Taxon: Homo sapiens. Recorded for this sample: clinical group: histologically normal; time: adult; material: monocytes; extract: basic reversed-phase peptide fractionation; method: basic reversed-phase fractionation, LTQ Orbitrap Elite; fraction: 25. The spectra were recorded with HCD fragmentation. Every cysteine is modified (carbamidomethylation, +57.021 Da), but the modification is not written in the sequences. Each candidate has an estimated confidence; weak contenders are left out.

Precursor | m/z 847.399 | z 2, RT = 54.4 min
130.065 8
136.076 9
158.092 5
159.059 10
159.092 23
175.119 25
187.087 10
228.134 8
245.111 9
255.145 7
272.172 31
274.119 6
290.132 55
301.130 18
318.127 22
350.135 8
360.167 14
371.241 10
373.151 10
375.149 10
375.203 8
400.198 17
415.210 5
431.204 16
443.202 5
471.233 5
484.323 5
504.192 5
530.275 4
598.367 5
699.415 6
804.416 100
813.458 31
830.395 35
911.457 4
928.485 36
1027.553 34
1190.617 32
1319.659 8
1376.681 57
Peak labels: 136.076 = Y immonium | 158.092 = y1-NH3 | 159.092 = W immonium | 175.119 = y1 | 228.134 = int NL | 255.145 = y2-NH3 | 272.172 = y2 | 290.132 = a2 | 318.127 = b2 | 350.135 = int GEY | 371.241 = y3 | 373.151 = int WGE | 375.149 = b3 | 484.323 = y4 | 504.192 = b4 | 598.367 = y5 | 699.415 = y6 | 813.458 = y7 | 911.457 = y8-NH3 | 928.485 = y8 | 1027.553 = y9 | 1190.617 = y10 | 1319.659 = y11 | 1376.681 = y12
First choice: MWGEYVDNTNLVPR (90%)
PTMs: none; From protein: Beta-hexosaminidase subunit alpha (HEXA, P06865); Neutral mass: 1692.783 Da